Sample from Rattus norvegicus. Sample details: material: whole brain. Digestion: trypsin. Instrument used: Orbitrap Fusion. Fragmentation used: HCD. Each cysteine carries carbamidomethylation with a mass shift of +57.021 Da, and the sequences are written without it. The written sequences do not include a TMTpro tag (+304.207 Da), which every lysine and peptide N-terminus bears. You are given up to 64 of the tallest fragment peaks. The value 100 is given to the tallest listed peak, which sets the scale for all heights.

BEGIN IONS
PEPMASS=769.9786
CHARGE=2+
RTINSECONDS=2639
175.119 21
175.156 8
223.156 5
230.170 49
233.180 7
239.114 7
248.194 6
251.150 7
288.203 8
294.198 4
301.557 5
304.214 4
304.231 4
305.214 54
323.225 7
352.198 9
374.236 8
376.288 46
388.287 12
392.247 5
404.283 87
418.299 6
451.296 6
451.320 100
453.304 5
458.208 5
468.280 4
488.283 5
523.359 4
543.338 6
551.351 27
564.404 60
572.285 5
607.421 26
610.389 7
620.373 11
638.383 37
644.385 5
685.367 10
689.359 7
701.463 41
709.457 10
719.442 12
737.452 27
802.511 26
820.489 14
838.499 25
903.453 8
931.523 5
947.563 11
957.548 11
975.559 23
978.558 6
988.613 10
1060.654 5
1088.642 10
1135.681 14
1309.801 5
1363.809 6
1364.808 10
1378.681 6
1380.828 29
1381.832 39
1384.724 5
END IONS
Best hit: VFSVTHIK, 99%
Modifications: only the fixed ones
Molecular formula: C60[13C]14H121N13[15N]4O17
Monoisotopic mass: 1537.9477 Da
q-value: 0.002
Protein's organism: Rattus norvegicus
Precursor neutral mass: 1537.943 Da
Stretches of unproven order: none
Matched peaks: 451.320 [y1]; 564.404 [y2]; 701.463 [y3]; 802.511 [y4]; 451.296 [y5 2+]; 988.613 [y6]; 1135.681 [y7]; 404.283 [b1]; 551.351 [b2]; 638.383 [b3]; 737.452 [b4]; 838.499 [b5]; 975.559 [b6]; 488.283 [b6 2+]; 1088.642 [b7]; 620.373 [b3-H2O]; 719.442 [b4-H2O]; 820.489 [b5-H2O]; 957.548 [b6-H2O]; 376.288 [a1]; 523.359 [a2]; 610.389 [a3]; 709.457 [a4]; 947.563 [a6]; 1060.654 [a7]; 223.156 [internal HI-CO]; 239.114 [internal TH]; 251.150 [internal HI]; 352.198 [internal THI]; 305.214 [tag ion]